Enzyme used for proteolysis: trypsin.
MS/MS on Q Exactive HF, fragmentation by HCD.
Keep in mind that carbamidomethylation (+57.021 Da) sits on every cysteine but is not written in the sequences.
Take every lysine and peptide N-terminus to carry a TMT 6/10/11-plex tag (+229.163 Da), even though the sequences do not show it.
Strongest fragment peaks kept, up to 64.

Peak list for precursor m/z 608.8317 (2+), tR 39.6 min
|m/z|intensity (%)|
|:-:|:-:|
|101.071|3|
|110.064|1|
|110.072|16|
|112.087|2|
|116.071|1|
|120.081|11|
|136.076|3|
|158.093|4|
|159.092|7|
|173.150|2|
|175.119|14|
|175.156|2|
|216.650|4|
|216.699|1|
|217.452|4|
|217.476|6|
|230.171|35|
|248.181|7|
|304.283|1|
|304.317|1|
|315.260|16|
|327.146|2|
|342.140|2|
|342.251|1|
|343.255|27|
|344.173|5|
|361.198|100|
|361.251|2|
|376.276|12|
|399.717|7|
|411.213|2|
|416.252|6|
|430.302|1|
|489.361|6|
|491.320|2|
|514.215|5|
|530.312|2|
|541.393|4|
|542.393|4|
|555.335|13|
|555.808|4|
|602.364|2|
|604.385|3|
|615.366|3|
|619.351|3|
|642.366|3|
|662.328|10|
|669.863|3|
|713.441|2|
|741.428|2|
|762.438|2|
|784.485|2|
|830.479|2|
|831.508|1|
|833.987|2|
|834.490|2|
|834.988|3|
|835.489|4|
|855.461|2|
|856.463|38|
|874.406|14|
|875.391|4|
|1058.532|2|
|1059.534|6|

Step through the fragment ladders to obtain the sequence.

Precursor m/z = 608.8317, charge = 2+, neutral mass = 1215.649 Da.

y ladder (C-terminus first), start = water + proton (19.018):
y1 175.119: +156.101 = R
y2 361.198: +186.079 = W
y? 662.328: +301.130 = residues left unassigned
y? 874.406: +212.078 = a gap that may be D + P (this step gives no order)
Subtracting the last y ion from MH+: 342.25 = L/I with the terminal +229.16

The b series is read from the N-terminus and starts from a proton (1.007):
b1 343.255: +342.248 = L/I with the terminal +229.16
b3 555.335: +212.080 = a gap that may be D + P (this step gives no order)
b4 642.366: +87.031 = S
b5 741.428: +99.062 = V
b6 856.463: +115.035 = D
Whole peptide (MH+, less water) minus the last b ion: 342.18 = a gap that may be R + W (this step gives no order)

Reading, N- to C-terminus: L[212.080]SVDWR (unresolved stretches are given as masses). L is written for L/I.

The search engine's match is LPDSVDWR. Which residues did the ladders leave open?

The gap of 212.080 is PD, calculated 212.080.
The whole peptide comes to 1215.645 Da, against 1215.649 measured.

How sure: very strong, 99%
Fragment ions: y1 (175.119), y2 (361.198), y5 (662.328), y7 (874.406), b1 (343.255), b3 (555.335), b4 (642.366), b5 (741.428), b6 (856.463), y1-17 (158.093), y2-17 (344.173), a1 (315.260), a5 (713.441), internal PDSVD (514.215), R-17 immonium (112.087), W immonium (159.092), intact tag (230.171)